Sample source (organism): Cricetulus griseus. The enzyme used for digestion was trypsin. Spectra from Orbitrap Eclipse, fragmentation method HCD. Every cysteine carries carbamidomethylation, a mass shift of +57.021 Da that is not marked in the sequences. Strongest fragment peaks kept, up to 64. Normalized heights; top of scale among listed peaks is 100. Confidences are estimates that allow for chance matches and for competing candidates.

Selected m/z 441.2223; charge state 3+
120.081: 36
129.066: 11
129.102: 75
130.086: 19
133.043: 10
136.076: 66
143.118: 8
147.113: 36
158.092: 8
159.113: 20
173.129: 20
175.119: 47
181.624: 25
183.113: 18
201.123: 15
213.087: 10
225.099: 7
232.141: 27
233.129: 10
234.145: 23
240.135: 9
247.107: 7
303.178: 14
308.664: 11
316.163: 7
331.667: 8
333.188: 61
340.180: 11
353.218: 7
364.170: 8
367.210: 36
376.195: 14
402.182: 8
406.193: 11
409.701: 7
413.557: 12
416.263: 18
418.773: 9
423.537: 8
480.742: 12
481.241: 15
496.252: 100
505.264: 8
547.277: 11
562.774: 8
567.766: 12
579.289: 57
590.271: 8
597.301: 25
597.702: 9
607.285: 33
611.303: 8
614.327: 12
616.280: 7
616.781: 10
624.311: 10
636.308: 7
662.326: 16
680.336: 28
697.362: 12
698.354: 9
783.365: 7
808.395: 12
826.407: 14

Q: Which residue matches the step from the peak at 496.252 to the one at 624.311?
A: The interval measures 128.059 and matches glutamine (Q), residue mass 128.059.

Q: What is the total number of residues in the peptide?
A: Its length is 11 residues.

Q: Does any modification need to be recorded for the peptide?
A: No, there is none to report.

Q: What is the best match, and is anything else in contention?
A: EVRPDTQYTGR
Confidence: 99%
Other contenders: none

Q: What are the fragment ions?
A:
- Y immonium, 136.08
- y1-NH3, 158.09
- y1, 175.12
- a2, 201.12
- int(PD), 213.09
- y2, 232.14
- b4-NH3++, 233.13
- y3-NH3, 316.16
- y3, 333.19
- b3-H2O, 367.21
- y4, 496.25
- y9++, 547.28
- b5-H2O, 579.29
- b5, 597.30
- y5-NH3, 607.29
- y5, 624.31
- b6-H2O, 680.34
- b6, 698.35
- b7-H2O, 808.40
- b7, 826.41

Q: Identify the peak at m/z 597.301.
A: m/z 597.301 = b5; the first 5 residues (EVRPD), charge 1+.